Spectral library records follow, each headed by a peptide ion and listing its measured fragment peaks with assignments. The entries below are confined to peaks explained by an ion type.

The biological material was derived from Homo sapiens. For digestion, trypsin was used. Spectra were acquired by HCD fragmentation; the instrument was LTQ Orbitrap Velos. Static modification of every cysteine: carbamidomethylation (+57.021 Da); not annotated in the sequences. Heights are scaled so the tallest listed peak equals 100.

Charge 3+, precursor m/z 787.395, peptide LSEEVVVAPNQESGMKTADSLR
101.071 ... 33 (immonium Q); 102.055 ... 46 (immonium E); 173.128 ... 25 (a_2); 175.118 ... 53 (y_1); 183.112 ... 33 (b_2-18); 201.122 ... 59 (b_2)
298.212 ... 24 (VVV internal); 312.155 ... 84 (b_3-18); 330.165 ... 25 (b_3); 340.157 ... 15 (PNQ internal); 346.123 ... 82 (SEE internal); 358.159 ... 43 (EEV internal)
375.234 ... 84 (y_3); 441.198 ... 22 (b_4-18); 445.191 ... 63 (SEEV internal); 459.208 ... 98 (b_4); 469.201 ... 19 (PNQE internal); 530.278 ... 31 (a_5)
558.275 ... 61 (b_5); 561.296 ... 21 (y_5); 657.345 ... 35 (b_6); 662.341 ... 43 (y_6); 767.367 ... 80 (y_14^2); 790.437 ... 44 (y_7)
802.885 ... 89 (y_15^2); 978.505 ... 22 (y_9); 1065.534 ... 77 (y_10); 1194.571 ... 35 (y_11); 1305.606 ... 32 (y_12-17); 1436.665 ... 30 (y_13)
1533.727 ... 100 (y_14); 1604.761 ... 26 (y_15); 1605.776 ... 30 (y_15 13C)
Estimated confidence: 99%

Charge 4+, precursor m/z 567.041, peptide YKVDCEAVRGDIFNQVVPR
101.071 ... 15 (immonium Q); 102.055 ... 22 (immonium E); 120.081 ... 100 (immonium F); 133.043 ... 6 (immonium C(cam)); 136.075 ... 37 (immonium Y); 158.092 ... 4 (y_1-17)
175.118 ... 27 (y_1); 254.162 ... 3 (y_2-18); 255.145 ... 11 (y_2-17); 272.171 ... 34 (y_2); 282.143 ... 3 (EAV-18 internal); 292.165 ... 12 (b_2)
300.155 ... 5 (EAV internal); 371.239 ... 51 (y_3); 391.233 ... 5 (b_3); 470.306 ... 34 (y_4); 581.338 ... 5 (y_5-17); 598.365 ... 8 (y_5)
647.299 ... 4 (b_11^2); 647.796 ... 5 (b_11^2 13C); 703.839 ... 6 (b_12^2); 712.408 ... 6 (y_6)
Estimated confidence: 99%